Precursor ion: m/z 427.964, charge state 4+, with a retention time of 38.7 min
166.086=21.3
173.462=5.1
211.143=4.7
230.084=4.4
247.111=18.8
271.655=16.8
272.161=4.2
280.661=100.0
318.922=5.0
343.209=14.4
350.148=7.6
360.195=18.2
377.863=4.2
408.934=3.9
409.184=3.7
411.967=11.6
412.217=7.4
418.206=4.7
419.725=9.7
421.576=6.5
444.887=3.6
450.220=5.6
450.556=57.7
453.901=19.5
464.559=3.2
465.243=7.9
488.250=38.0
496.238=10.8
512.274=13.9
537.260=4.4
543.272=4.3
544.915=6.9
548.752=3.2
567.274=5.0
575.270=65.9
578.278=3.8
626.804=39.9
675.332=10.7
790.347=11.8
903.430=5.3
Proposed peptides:
- VM(+15.99)LPPGAQHSDERGAK (near certain, 99%)
Chemical formula: C71H117N23O24S; Share of listed intensity explained: 67%; Bonds covered: 7 of 15; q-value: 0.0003; Source protein: Afadin (Afdn, Q9QZQ1); Location: 300-315; Organism: Mus musculus; Precursor neutral mass: 1707.827 Da; Residues the ladder does not order: G6-Q8, H9-D11, E12-K16
Annotated peaks: 211.143 [int LP]; 247.111 [b2+]; 271.655 [y5-H2O++]; 280.661 [y5++]; 360.195 [b3+]; 411.967 [precursor-CH4SO++++]; 412.217 [precursor-CH4SO++++ M+1]; 418.206 [y12+++]; 450.220 [y8++]; 450.556 [y13+++]; 488.250 [y14+++]; 537.260 [y15+++]; 575.270 [b11++]; 578.278 [y11++]; 626.804 [y12++]

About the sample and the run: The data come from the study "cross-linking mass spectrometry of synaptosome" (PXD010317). The sample originates from Mus musculus. Sample conditions: run type: fraction series; strain: C57BL/6; material: hippocampus; extract: synaptosome fraction; treatment: DSSO cross-linking; fraction: SCX fraction 18. The proteins had been digested by trypsin. How were the spectra acquired? On LTQ Orbitrap Elite, using CID.